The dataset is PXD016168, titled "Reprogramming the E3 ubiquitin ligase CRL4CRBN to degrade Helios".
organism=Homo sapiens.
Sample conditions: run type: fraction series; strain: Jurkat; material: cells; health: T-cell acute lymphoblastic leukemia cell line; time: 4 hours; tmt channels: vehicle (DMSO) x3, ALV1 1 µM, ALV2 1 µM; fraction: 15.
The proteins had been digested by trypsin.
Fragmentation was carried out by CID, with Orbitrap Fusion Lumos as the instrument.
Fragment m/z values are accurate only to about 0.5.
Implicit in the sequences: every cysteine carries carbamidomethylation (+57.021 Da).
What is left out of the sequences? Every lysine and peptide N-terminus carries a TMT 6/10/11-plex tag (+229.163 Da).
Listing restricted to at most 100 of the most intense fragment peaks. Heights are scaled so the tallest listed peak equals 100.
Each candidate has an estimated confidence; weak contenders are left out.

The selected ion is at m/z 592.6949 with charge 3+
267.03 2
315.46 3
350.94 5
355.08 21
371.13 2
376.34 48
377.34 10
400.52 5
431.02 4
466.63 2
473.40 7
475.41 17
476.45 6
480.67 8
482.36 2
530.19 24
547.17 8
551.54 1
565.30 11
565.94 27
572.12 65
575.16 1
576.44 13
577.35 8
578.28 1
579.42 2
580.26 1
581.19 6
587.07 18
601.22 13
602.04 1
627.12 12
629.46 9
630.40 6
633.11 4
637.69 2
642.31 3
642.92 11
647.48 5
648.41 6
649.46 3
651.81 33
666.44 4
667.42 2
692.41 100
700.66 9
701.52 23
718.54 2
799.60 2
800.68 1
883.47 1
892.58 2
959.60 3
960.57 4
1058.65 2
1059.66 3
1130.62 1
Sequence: TTFSPPVVAATVK, probability 0.99
Modifications: only the fixed ones
Mass error: +1.7 ppm
Matched intensity: 44%
Bond coverage: 8 of 12
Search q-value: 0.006
Source protein: Rap1 GTPase-activating protein 2 (RAP1GAP2, Q684P5)
Residues: 541-553
Observed mass: 1775.063 Da
Stretches of unproven order: T1-S4
Annotation: 376.34 = y1 +K, 475.41 = y2 +V, 576.44 = y3 +T, 647.48 = y4 +A, 666.44 = b4, 431.02 = b6²⁺ +PP, 959.60 = b7 +V, 480.67 = b7²⁺, 1058.65 = b8 +V, 530.19 = b8²⁺, 565.30 = b9²⁺ +A, 601.22 = b10²⁺ +A, 651.81 = b11²⁺ +T, 629.46 = y4-H2O, 400.52 = y6-H2O²⁺, 547.17 = y9-H2O²⁺, 648.41 = b4-H2O, 700.66 = y5-H2O or b12²⁺, 587.07 = precursor-H2O³⁺, 377.34 = y1+i, 476.45 = y2+i, 649.46 = b4-H2O+i, 667.42 = b4+i